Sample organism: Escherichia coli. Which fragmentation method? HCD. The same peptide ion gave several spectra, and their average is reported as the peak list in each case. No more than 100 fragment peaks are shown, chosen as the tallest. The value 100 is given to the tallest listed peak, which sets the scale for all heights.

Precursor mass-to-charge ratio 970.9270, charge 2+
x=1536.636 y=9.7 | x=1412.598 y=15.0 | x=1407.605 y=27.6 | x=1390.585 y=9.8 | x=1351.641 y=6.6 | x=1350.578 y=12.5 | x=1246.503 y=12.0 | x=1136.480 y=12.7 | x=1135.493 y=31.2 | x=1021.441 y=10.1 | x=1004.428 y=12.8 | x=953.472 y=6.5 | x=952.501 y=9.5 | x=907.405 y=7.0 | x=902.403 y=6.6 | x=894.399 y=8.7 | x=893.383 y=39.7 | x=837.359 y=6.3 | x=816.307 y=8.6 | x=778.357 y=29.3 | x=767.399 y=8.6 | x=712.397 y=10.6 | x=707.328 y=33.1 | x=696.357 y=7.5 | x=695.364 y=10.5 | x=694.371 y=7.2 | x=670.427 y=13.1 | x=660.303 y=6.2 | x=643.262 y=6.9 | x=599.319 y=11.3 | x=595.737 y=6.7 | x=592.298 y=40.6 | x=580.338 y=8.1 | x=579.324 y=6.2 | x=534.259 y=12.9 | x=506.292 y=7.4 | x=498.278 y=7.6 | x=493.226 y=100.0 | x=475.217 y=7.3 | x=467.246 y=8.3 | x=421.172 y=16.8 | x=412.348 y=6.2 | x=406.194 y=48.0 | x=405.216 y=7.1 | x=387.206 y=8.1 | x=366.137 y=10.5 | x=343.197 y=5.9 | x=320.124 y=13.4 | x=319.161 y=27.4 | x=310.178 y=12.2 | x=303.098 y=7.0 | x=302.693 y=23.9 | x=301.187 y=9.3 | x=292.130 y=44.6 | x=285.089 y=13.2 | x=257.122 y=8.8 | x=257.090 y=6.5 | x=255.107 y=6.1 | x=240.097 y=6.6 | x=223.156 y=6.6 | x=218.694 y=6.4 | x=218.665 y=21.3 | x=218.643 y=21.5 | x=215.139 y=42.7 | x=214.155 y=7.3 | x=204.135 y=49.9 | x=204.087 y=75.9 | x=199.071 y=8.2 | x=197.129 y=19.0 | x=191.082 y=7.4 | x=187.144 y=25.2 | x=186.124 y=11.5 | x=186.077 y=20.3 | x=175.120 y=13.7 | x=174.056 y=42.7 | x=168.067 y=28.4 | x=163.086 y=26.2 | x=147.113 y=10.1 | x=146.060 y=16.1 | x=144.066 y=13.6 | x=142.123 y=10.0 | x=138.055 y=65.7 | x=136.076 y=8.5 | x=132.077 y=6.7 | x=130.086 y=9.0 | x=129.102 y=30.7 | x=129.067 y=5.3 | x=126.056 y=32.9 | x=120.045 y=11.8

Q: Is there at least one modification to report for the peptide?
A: Yes, record oxidation to kynurenine on W3.

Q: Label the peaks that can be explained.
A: 147.11 -> y1, 204.14 -> y2, 319.16 -> y3, 406.19 -> y4, 493.23 -> y5, 592.30 -> y6, 707.33 -> y7, 778.36 -> y8, 893.38 -> y9, 1021.44 -> y10, 1135.49 -> y11, 1350.58 -> y13, 1407.61 -> y14, 1536.64 -> y15, 215.14 -> b2, 405.22 -> b3, 534.26 -> b4, 129.10 -> y1-18, 130.09 -> y1-17, 186.12 -> y2-18, 475.22 -> y5-18, 1004.43 -> y10-17, 1246.50 -> y12-17, 1390.59 -> y14-17, 197.13 -> b2-18, 387.21 -> b3-18, 660.30 -> b6-18, 902.40 -> b8-18, 187.14 -> a2, 292.13 -> TW[+3.9949] internal, 320.12 -> W[+3.9949]E internal, 421.17 -> TW[+3.9949]E internal, 894.40 -> y9 13C, 1136.48 -> y11 13C

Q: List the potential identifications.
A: ITW[+3.9949]EGSQNQDADVSSDGK
Estimated probability: 0.99